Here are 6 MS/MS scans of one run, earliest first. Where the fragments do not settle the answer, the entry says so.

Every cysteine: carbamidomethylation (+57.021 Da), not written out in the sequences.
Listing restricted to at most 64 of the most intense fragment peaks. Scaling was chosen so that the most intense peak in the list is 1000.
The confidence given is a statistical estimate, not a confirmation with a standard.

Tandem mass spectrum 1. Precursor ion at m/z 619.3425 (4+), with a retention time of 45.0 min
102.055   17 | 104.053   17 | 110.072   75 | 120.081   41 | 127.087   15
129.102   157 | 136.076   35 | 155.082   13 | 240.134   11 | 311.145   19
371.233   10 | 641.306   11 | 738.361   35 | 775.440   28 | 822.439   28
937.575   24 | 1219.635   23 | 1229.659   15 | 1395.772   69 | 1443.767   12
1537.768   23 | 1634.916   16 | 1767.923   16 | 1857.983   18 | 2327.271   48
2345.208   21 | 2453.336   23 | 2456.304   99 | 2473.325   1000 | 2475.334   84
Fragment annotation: 937.575 (y7), 1395.772 (y11), 1767.923 (y14), 822.439 (b7), 1537.768 (b13), 1634.916 (y13-H2O), 102.055 (imm. E), 104.053 (imm. M), 120.081 (imm. F)
Hits:
1) PRKPPMDEKSLEEARKIFRF - weak, 60%

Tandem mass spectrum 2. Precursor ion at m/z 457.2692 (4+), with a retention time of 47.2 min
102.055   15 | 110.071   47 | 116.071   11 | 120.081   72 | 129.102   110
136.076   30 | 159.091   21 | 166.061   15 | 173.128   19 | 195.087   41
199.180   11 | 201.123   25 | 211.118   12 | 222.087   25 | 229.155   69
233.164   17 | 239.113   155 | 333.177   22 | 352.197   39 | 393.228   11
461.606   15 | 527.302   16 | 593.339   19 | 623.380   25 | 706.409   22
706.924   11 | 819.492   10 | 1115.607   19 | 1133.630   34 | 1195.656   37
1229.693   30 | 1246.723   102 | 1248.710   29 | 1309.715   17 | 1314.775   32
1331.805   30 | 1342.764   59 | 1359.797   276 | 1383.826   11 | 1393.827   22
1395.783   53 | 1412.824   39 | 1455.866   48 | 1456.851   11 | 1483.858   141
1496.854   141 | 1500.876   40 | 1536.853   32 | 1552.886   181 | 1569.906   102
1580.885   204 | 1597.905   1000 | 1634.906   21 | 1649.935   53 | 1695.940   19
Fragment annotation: 229.155 (y2), 239.113 (b2), 352.197 (b3), 593.339 (b5), 1412.824 (b11), 1483.858 (b12), 1597.905 (b13), 1580.885 (b13-NH3), 211.118 (a2), 1455.866 (a12), 1569.906 (a13), 110.071 (imm. H), 159.091 (imm. W)
Hits:
1) THILQWLKRVHANPL - strong, 90%

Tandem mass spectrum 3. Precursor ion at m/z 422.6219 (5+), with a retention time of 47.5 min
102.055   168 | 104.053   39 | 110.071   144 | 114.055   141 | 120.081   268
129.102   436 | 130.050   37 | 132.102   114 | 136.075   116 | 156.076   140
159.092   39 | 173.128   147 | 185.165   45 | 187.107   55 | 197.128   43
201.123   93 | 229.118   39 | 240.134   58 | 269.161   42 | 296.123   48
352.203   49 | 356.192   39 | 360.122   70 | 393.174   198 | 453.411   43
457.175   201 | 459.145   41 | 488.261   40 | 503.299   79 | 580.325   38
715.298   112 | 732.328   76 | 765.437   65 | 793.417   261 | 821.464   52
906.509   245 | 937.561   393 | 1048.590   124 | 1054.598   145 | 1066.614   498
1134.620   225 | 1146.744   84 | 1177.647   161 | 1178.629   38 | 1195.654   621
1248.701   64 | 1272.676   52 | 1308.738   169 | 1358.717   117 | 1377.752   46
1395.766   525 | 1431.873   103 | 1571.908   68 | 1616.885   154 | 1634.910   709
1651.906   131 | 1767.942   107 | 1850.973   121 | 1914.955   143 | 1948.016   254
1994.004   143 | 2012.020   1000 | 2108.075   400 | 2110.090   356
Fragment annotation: 937.561 (y7), 1066.614 (y8), 1195.654 (y9), 1308.738 (y10), 1395.766 (y11), 1767.942 (y14), 1914.955 (y15), 2012.020 (y16), 457.175 (b4), 1048.590 (y8-H2O), 1177.647 (y9-H2O), 1178.629 (y9-NH3), 1377.752 (y11-H2O), 1634.910 (y13-H2O), 1850.973 (y15-CH4SO), 1948.016 (y16-CH4SO), 1994.004 (y16-H2O), 393.174 (b4-CH4SO), 173.128 (internal-SL-CO), 201.123 (internal-SL), 360.122 (internal-PM[Oxidation]D), 102.055 (imm. E), 104.053 (imm. M), 120.081 (imm. F)
Hits:
1) PPM[Oxidation]DEKSLEEARKIFRF - strong, 95%

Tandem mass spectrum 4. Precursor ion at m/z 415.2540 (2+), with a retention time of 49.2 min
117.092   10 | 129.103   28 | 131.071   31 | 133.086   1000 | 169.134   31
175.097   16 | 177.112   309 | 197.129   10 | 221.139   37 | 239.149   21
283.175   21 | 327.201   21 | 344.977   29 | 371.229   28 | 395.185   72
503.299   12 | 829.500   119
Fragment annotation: -
Hits: no confident match

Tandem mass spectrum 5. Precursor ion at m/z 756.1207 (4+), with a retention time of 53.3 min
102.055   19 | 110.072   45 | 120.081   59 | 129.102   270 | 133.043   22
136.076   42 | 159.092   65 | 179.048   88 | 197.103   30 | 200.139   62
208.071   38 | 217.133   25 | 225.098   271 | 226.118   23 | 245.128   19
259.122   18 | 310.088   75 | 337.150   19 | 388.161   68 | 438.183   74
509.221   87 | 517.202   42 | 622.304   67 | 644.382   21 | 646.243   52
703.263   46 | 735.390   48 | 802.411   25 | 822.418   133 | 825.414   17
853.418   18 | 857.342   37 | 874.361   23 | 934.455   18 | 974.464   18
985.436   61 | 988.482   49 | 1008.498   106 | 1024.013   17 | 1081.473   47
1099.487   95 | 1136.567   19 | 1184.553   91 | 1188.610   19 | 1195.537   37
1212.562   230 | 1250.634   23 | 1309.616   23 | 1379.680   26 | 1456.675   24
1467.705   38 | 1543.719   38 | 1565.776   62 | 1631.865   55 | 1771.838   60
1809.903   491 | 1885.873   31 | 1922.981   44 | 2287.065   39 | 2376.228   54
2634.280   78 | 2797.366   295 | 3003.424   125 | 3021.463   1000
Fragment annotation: 1456.675 (y11), 1809.903 (y14), 1922.981 (y15), 2797.366 (y22), 1467.705 (y23 2+), 225.098 (b2), 509.221 (b4), 985.436 (b8), 1099.487 (b9), 1212.562 (b10), 1565.776 (b13), 337.150 (y5-NH3 2+), 1081.473 (b9-H2O), 1195.537 (b10-NH3), 197.103 (a2), 3021.463 (precursor), 102.055 (imm. E), 110.072 (imm. H), 120.081 (imm. F), 133.043 (imm. C(cam))
Hits:
1) SHHFVETFNIKPQDLHKCIARCHF - strong, 90%

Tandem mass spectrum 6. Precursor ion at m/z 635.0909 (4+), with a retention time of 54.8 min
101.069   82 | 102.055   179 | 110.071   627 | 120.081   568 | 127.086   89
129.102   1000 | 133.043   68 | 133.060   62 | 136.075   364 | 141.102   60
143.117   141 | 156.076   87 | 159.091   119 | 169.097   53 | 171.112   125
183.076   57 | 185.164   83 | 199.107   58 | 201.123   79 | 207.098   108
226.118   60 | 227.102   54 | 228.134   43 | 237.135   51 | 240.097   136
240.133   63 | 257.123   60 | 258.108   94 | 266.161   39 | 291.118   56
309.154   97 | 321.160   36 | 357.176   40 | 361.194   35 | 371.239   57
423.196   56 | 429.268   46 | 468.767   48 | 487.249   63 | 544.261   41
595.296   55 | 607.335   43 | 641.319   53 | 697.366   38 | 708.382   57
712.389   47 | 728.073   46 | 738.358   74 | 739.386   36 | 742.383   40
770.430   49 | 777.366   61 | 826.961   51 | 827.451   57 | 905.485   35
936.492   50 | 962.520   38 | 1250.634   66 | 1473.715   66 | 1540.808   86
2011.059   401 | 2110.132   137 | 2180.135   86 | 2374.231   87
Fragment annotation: 207.098 (y2), 468.767 (y8 2+), 826.961 (y14 2+), 962.520 (y17 2+), 2011.059 (y18), 2110.132 (y19), 258.108 (b3), 357.176 (b4), 102.055 (y1-H2O), 697.366 (y12-H2O 2+), 183.076 (b2-H2O), 240.097 (b3-H2O), 228.134 (internal-GVA), 120.081 (imm. F)
Hits:
1) [Acetyl]-ASGVAVSDGVIKVFNDMKVRKSST - strong, 90%

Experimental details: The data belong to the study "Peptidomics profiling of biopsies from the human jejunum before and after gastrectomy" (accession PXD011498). The biological source of the sample is Homo sapiens. The study asks whether the peptide hormone content of the human jejunum changes after total gastrectomy, which could explain the raised plasma GLP-1 and PYY seen after surgery. Jejunal biopsies taken at surgery were compared with endoscopic biopsies from the same site after surgery, using intact-peptide LC-MS/MS. Sample conditions: material: jejunum biopsy tissue; extract: peptides, guanidine HCl homogenate, acetonitrile precipitation, HLB solid phase extraction, reduced and alkylated. The peptides were measured without protease digestion. Acquisition was done on Q Exactive.